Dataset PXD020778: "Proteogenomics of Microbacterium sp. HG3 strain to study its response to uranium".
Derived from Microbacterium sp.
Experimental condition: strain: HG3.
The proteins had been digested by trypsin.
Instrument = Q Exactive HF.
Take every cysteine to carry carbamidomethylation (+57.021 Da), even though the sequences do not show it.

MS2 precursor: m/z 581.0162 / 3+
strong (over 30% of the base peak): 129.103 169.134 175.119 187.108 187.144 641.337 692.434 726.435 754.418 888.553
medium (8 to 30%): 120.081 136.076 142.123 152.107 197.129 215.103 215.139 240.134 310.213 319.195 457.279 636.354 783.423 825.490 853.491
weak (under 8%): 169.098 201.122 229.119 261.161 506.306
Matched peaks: 319.195 = y3, 692.434 = y6, 888.553 = y8, 641.337 = b6, 754.418 = b7, 853.491 = b8, 129.103 = y1-H2O, 201.122 = y2-NH3, 825.490 = a8, 310.213 = internal LVP, 457.279 = internal PVLF, 120.081 = immonium F
Best hit: LREAGNLVPVLFLTAK
Posterior probability: 0.90
Mods: none
Molecular formula: C81H137N21O21
Bond coverage: 5 of 15
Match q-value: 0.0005
Neutral mass: 1740.027 Da
Order taken from the database: L1-N6, P9-V10, L11-L13, T14-K16